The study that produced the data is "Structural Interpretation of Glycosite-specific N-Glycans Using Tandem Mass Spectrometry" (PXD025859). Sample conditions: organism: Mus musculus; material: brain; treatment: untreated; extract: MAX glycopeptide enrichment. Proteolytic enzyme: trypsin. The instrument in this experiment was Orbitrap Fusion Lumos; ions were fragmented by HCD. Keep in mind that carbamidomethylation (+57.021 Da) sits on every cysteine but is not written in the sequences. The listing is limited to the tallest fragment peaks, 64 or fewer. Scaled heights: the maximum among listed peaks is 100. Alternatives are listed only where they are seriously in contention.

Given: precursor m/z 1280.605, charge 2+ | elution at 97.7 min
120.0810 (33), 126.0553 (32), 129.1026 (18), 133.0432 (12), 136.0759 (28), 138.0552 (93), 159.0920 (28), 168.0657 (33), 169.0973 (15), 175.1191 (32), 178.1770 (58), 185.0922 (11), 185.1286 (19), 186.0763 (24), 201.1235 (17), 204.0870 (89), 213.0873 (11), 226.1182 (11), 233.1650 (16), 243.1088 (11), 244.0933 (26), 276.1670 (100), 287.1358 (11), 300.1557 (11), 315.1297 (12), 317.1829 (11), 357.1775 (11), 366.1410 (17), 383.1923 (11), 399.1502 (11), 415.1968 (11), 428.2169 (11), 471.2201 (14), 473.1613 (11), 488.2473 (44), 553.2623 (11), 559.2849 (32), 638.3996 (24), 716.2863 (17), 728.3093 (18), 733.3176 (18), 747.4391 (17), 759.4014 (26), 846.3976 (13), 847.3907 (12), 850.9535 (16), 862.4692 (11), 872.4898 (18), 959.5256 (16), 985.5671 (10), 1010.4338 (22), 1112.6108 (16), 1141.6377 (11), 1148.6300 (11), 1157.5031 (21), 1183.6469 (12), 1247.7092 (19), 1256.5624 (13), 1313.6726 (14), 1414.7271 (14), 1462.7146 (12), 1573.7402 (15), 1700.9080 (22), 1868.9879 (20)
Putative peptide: LADQCTGLQGFLVFHSFGGGTGSGF
Match probability: 0.90
Formula: C115H166N30O35S | Calculated monoisotopic mass: 2559.1853 Da | Share of listed intensity explained: 13% | Bond coverage: 7 of 24 | Observed mass: 2559.195 Da | Specificity: one end was not made by the enzyme
Fragment annotation:
| m/z | ion |
|---|---|
| 120.0810 | immonium F |
| 133.0432 | immonium C(cam) |
| 185.1286 | b2 |
| 300.1557 | b3 |
| 428.2169 | b4 |
| 728.3093 | b7-H2O |
| 1010.4338 | y11 |
| 1157.5031 | y12 |
| 1256.5624 | y13 |
| 1573.7402 | y16 |